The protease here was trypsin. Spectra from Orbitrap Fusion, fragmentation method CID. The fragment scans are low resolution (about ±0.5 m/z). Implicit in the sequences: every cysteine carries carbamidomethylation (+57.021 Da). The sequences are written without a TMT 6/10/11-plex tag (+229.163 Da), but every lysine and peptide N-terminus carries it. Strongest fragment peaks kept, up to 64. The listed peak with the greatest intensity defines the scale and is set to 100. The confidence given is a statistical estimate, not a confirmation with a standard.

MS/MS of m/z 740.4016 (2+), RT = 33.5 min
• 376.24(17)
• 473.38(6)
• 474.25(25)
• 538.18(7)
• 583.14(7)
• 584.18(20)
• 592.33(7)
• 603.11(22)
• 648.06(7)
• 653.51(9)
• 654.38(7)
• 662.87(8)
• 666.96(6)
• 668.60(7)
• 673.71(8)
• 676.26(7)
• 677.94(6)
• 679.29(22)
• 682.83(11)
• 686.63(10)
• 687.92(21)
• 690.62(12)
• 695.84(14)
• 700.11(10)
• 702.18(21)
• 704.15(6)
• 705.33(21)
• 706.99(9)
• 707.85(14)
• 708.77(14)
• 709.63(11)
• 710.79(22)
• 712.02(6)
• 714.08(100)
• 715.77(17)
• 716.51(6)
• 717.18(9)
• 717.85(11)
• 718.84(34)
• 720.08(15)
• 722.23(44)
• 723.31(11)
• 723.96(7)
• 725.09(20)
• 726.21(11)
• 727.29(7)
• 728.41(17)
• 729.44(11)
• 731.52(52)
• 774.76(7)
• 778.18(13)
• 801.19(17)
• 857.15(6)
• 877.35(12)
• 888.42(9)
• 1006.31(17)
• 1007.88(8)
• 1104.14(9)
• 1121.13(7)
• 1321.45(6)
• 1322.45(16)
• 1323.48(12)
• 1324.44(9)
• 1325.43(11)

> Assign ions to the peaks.
376.24 (y1 +K), 592.33 (y3 +SE), 679.29 (y4 +S), 778.18 (y5 +V), 877.35 (y6 +V), 1006.31 (y7 +E), 474.25 (b2 +ED), 603.11 (b3 +E), 702.18 (b4 +V), 801.19 (b5 +V), 888.42 (b6 +S), 731.52 (precursor-H2O++)

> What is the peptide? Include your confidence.
EDEVVSSEK [0.99]

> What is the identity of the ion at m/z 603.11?
The identity of the m/z 603.11 peak is b3: the first 3 residues (EDE), charge 1+.

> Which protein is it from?
Reticulon-4 (RTN4, Q9NQC3), residues 356 to 364.

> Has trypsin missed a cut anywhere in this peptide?
No, none.

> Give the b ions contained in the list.
b2, b3, b4, b5 and b6.